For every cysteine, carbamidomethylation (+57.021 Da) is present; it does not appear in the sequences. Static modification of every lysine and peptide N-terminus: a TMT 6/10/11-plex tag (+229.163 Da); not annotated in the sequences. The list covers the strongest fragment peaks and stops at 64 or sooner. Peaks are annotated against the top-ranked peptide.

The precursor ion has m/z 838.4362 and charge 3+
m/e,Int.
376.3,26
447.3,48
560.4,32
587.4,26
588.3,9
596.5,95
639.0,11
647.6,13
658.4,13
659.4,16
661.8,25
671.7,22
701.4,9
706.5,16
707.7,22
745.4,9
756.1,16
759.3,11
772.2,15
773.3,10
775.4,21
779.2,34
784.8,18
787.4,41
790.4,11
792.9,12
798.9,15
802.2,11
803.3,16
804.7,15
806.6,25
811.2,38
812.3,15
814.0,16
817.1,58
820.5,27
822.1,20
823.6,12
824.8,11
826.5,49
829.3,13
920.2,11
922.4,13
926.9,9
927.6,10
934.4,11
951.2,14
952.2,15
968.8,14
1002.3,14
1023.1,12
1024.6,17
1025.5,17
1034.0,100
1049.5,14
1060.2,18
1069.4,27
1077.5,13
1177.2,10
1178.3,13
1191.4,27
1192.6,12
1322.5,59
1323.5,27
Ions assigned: y1 +K = 376.3 | y2 +A = 447.3 | y3 +I = 560.4 | y5 +SQ = 775.4 | y6 +M(ox) = 922.4 | y9^2 +PAT = 596.5 | y13^2 = 790.4 | b4 = 658.4 | b5 +E = 787.4 | b7 +FD = 1049.5 | b10 +DGT = 1322.5 | b10^2 = 661.8 | b17^2 = 1034.0 | b18^2 +A = 1069.4 | b11-H2O^2 = 701.4 | b10 iso1 = 1323.5
Shortlist:
  TDVLEFDDGTPATM(ox)SQIAK (confidence 98%)
Elemental formula: C103[13C]8H179N23[15N]2O38S
Calculated mass: 2512.2773 Da
Mass error: +3.8 ppm
Matched intensity: 40%
Bond coverage: 10 of 18
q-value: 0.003
Neutral mass: 2512.287 Da
Residues whose order the peaks leave open: T1-L4, D8-T10, P11-T13, S15-Q16

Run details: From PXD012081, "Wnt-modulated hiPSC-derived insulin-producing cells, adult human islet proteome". The sample was obtained from Homo sapiens. The sample: run type: fraction series; material: hiPSC-derived pancreatic endocrine cells and adult pancreatic islets (mixed in TMT pool); extract: basic pH reversed-phase peptide fraction. Digestion was done with trypsin. Run on Orbitrap Fusion, fragmented with CID. MS2 resolution: low (0.5 m/z tolerance).